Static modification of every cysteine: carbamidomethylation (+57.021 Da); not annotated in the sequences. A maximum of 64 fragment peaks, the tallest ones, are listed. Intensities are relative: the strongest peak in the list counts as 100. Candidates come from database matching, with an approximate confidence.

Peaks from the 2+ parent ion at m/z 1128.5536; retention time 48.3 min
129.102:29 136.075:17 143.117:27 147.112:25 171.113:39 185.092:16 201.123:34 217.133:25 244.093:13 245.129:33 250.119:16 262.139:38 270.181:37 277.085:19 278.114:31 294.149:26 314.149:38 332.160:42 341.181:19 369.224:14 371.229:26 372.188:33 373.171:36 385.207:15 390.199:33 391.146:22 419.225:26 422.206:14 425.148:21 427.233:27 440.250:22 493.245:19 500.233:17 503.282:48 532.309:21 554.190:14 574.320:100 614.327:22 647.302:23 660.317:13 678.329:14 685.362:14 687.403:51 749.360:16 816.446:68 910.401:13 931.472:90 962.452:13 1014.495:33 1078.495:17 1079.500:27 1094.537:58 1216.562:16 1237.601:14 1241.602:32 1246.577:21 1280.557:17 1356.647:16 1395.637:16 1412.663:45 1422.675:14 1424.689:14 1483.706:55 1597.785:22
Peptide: GIVTSSDIAGNFYN(deam)EIALQDK
Conf.: 99%
Modifications: deamidation on N14; Molecular formula: C99H154N24O36; Calculated monoisotopic mass: 2255.0958 Da; Mass error: -1.4 ppm; Matched intensity: 57%; Bond coverage: 17 of 20; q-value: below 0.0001; Stretches of unproven order: G1-I2, S5-D7
Fragment matches:
129.102 → y1-H2O
136.075 → immonium Y
143.117 → a2
147.112 → y1
171.113 → b2
201.123 → int VT
244.093 → int QD
262.139 → y2
270.181 → b3
371.229 → b4
372.188 → y3-H2O
373.171 → y3-NH3
390.199 → y3
391.146 → int TSSD
440.250 → b5-H2O
503.282 → y4
574.320 → y5
660.317 → b7
678.329 → y11++
687.403 → y6
816.446 → y7
931.472 → y8
1094.537 → y9
1241.602 → y10
1395.637 → y12-NH3
1412.663 → y12
1483.706 → y13

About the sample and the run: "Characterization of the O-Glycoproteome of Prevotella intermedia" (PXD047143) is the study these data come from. In terms of species, the sample is from Prevotella intermedia ATCC 25611 = DSM 20706. Experimental condition: strain: ATCC 25611. Protease used: trypsin. The mass spectrometer was Orbitrap Fusion Lumos.